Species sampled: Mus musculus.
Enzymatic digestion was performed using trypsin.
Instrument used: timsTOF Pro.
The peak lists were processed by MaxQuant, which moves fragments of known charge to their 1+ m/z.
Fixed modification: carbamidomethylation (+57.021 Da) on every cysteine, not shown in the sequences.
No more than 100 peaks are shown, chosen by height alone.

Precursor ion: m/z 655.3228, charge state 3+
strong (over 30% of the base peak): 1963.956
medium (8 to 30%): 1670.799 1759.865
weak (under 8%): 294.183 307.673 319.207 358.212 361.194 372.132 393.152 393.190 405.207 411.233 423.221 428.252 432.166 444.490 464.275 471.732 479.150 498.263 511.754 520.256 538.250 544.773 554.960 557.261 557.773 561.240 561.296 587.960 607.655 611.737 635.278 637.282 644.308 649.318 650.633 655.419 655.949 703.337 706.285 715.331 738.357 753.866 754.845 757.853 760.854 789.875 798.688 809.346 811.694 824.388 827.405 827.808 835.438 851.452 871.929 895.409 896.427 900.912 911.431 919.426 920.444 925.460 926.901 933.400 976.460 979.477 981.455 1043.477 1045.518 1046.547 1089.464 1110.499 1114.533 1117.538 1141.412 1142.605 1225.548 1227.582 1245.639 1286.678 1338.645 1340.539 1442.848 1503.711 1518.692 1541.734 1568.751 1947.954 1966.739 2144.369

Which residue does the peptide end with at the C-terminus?
Lysine, i.e. K.

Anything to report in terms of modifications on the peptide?
The answer is no.

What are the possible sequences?
1) GFLKDCPTGHLTVDEFK (0.99)

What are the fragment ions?
294.183 is y2+, 423.221 is y3+, 538.250 is y4+, 738.357 is y6+, 851.452 is y7+, 1045.518 is y9+, 1518.692 is y13+, 1759.865 is y15+, 561.296 is b5+, 919.426 is b8+, 976.460 is b9+, 557.261 is b10++, 1541.734 is b14+, 1670.799 is b15+, 405.207 is y3-H2O+, 871.929 is y15-NH3++, 703.337 is b6-H2O+, 900.912 is b16-NH3++, 649.318 is precursor-H2O+++, 1963.956 is precursor+, 393.190 is internal-PTGH

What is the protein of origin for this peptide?
Hippocalcin-like protein 1 (Hpcal1, P62748), residues 33 to 49.

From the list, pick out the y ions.
y2, y3, y4, y6, y7, y9, y13 and y15.